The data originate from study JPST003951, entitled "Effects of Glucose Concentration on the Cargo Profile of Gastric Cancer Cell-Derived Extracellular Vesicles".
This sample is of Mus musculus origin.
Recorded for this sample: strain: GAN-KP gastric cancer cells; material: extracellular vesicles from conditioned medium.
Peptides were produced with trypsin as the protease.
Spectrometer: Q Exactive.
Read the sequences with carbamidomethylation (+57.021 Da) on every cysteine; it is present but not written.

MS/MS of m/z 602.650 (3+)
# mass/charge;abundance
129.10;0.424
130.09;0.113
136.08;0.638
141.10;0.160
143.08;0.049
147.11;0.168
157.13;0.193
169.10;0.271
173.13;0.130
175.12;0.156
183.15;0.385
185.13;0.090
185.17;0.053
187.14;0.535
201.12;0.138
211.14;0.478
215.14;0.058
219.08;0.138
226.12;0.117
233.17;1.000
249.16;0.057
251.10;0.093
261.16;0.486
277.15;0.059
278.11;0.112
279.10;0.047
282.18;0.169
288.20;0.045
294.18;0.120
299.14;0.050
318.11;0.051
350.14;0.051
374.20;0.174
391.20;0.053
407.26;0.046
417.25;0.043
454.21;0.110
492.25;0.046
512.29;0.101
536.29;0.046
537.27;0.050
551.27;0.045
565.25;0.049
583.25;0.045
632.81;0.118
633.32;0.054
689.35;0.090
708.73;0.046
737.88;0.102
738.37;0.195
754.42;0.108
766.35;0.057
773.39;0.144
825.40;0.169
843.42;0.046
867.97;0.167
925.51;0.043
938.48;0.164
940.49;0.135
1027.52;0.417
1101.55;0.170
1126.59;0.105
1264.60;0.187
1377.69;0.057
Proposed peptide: FIAPLYYINKECFK
Confidence: 99%
Mods: only the fixed ones | Molecular formula: C88H128N18O21S | Calculated monoisotopic mass: 1804.9222 Da | Share of listed intensity explained: 63% | Bond coverage: 11 of 13 | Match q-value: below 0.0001 | From protein: Sulfate transporter (Slc26a2, Q62273) | Position in protein: 583-596 | Protein's organism: Mus musculus | Precursor neutral mass: 1804.928 Da
Peak assignments: 147.11 y1 | 294.18 y2 | 454.21 y3 | 583.25 y4 | 825.40 y6 | 938.48 y7 | 1101.55 y8 | 551.27 y8++ | 1264.60 y9 | 632.81 y9++ | 1377.69 y10 | 689.35 y10++ | 737.88 y11++ | 492.25 y11+++ | 773.39 y12++ | 261.16 b2 | 129.10 y1-H2O | 130.09 y1-NH3 | 277.15 y2-NH3 | 565.25 y4-H2O | 233.17 a2 | 141.10 int(AP-CO) | 157.13 int(IA-CO) | 169.10 int(AP) | 183.15 int(PL-CO) | 185.13 int(IA) | 211.14 int(PL) | 282.18 int(IAP) | 391.20 int(YIN) | 537.27 int(PLYY) | 136.08 imm(Y)